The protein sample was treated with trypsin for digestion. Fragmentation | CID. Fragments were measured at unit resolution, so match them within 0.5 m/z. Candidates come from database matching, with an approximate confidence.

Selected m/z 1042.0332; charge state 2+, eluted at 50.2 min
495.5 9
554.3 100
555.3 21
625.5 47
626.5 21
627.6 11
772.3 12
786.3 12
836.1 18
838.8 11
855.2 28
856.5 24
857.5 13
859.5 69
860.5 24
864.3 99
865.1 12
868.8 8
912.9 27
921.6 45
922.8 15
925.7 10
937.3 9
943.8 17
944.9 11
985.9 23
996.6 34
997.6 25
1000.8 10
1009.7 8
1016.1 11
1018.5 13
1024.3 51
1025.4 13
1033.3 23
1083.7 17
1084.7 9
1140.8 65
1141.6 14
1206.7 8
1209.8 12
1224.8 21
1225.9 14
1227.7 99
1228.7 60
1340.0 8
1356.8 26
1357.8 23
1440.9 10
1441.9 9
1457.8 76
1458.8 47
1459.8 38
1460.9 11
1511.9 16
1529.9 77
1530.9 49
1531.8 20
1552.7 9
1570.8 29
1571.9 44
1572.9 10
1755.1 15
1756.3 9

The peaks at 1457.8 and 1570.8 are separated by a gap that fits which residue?
The separation is 113.0, consistent with leucine or isoleucine (L/I) at residue mass 113.1.

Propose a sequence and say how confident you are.
LKDGVLTESGSHSFAPGAGPR
Posterior probability: 0.99

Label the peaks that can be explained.
y6+: 554.3
y18++: 864.3
y13+: 1227.7
b15+: 1529.9
y15+: 1457.8
y9+: 859.5
y12+: 1140.8
y13+ isotope: 1228.7
b15+ isotope: 1530.9
y7+: 625.5
y19++: 921.6
y10+: 996.6
y16+: 1570.8
y14+: 1356.8
y10+ isotope: 997.6
y9+ isotope: 860.5
b8+: 856.5
prec-H2O++: 1033.3
y14+ isotope: 1357.8
b12+: 1224.8
y6+ isotope: 555.3
b6+: 626.5
b9+: 943.8
y11+: 1083.7
b15-H2O+: 1511.9
b18+: 1755.1
y12+ isotope: 1141.6
b12+ isotope: 1225.9
b8+ isotope: 857.5
b9+ isotope: 944.9
b6+ isotope: 627.6
b10+: 1000.8
b9-H2O+: 925.7
y11+ isotope: 1084.7
b5-H2O+: 495.5
b12-H2O+: 1206.7

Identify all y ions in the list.
y6, y7, y9, y10, y11, y12, y13, y14, y15, y16, y18 and y19.

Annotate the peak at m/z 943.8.
The signal at m/z 943.8 is annotated b9+: the first 9 residues (LKDGVLTES), charge 1+.

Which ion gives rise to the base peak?
That's y6+ at m/z 554.3, in other words the last 6 residues (PGAGPR), charge 1+.